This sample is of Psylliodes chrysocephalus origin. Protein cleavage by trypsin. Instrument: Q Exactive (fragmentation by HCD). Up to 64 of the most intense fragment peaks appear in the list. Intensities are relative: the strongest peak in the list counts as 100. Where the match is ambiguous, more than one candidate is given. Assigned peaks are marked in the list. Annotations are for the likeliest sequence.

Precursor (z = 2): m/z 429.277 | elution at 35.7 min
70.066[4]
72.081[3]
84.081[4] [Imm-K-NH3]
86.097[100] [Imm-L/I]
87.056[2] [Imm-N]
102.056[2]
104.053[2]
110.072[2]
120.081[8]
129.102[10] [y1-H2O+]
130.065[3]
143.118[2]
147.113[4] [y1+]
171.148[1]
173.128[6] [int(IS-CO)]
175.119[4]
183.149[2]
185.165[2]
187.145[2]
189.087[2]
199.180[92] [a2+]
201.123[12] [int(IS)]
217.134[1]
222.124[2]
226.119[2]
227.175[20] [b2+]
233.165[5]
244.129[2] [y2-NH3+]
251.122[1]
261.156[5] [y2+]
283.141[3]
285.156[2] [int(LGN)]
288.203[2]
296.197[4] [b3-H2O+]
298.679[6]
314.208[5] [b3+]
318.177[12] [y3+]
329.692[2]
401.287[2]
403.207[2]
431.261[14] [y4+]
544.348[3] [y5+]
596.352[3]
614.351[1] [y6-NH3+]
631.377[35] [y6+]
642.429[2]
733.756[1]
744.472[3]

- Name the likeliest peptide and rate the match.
  LISILGNK [very high]

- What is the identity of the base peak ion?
  The peak at m/z 86.097 comes from Imm-L/I, that is, the immonium ion of leucine or isoleucine.

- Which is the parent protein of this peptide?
  Proteasome subunit alpha type (PSYICH_LOCUS2508, A0A9P0G5Y6), residues 108 to 115.

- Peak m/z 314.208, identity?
  The identity of the m/z 314.208 peak is b3+: the first 3 residues (LIS), charge 1+.